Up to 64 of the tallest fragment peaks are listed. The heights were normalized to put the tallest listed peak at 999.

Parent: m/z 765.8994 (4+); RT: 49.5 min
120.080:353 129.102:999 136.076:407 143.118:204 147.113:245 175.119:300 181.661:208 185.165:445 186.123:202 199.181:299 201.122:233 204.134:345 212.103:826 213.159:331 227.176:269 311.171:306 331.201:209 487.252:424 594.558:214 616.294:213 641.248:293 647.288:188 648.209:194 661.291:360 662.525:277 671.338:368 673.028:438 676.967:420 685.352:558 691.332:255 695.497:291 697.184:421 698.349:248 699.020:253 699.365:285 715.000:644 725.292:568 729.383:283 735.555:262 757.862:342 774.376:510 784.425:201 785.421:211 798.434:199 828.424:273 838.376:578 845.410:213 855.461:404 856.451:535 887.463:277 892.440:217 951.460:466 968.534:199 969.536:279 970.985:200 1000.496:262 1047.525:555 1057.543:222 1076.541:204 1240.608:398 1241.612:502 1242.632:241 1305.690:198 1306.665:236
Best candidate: (cam)-VKGDVDLALPNVEGDLKGPEIDIEGPEGK
ID confidence: 15%
Not ruled out: VKGDVD(cam)LALPNVEGDLKGPEIDIEGPEGK (10%); VKGD(cam)VDLALPNVEGDLKGPEIDIEGPEGK (10%)
The site of the modification is ambiguous.
Labelled peaks, assuming the first:
- 129.102: a1
- 1241.612: y12 13C
- 487.252: y5
- 855.461: b8
- 1240.608: y12
- 671.338: b6
- 204.134: y2
- 311.171: internal PNV
- 729.383: y7
- 698.349: y20+++
- 147.113: y1
- 616.294: y6
- 186.123: y2-H2O
- 784.425: b7
- 968.534: b9

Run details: Sample species: Mus musculus. Sample details: material: keratinocytes; genotype: Cre-inducible TurboID-MAP3K1 transgenic. The proteins had been digested by trypsin. Acquisition: HCD on Orbitrap Eclipse.